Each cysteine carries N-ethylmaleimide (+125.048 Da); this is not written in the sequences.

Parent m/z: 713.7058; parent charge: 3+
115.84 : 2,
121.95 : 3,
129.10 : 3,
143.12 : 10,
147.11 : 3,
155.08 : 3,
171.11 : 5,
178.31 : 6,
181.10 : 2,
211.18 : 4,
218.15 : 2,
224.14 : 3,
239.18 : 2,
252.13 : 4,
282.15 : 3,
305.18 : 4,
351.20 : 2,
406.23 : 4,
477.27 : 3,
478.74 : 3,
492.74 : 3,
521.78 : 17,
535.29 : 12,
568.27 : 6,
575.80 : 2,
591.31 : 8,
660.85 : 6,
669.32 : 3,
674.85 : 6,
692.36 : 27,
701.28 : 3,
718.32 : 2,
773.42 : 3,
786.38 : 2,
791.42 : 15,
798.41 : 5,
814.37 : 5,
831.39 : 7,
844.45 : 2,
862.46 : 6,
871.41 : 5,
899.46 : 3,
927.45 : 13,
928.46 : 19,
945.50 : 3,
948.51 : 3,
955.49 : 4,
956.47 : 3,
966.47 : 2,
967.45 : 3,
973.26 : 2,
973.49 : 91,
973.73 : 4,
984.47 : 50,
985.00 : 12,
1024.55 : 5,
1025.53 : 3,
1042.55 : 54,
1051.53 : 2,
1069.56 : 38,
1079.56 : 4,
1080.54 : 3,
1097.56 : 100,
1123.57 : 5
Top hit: GLLNERDEGLPT(-18.01)AVTNATSAK
ID confidence: probable
Alternative assignments: -
Modified residues: dehydration on T12
Elemental formula: C90H151N27O33
Mass error: -0.6 ppm
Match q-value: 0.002
Order taken from the database: G1-L2, N4-D7
What each peak is:
mz,ion
129.10,y1-H2O
143.12,a2
147.11,y1
155.08,T(-18.01)A internal
171.11,b2
181.10,PT(-18.01) internal
218.15,y2
252.13,PT(-18.01)A internal
305.18,y3
351.20,GLPT(-18.01) internal
406.23,y4
477.27,y5
492.74,b9^2
521.78,y11^2
591.31,y6
674.85,b13^2
692.36,y7
773.42,y8-H2O
791.42,y8
798.41,b7
844.45,y9-H2O
862.46,y9
899.46,a8
927.45,b8
928.46,y18^2
945.50,y10
956.47,a9
966.47,b9-H2O
967.45,b9-NH3
984.47,b9
985.00,y19^2
1024.55,y11-H2O
1025.53,y11-NH3
1042.55,y11
1069.56,a10
1079.56,b10-H2O
1080.54,b10-NH3
1097.56,b10

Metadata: Species in the dataset: Yarrowia lipolytica and Rhodotorula toruloides. Conditions of this sample: strain: IFO0880; material: cells; method: label-free data-dependent acquisition, Orbitrap Fusion Lumos. Proteins were proteolysed with trypsin. Peptide fragmentation: HCD.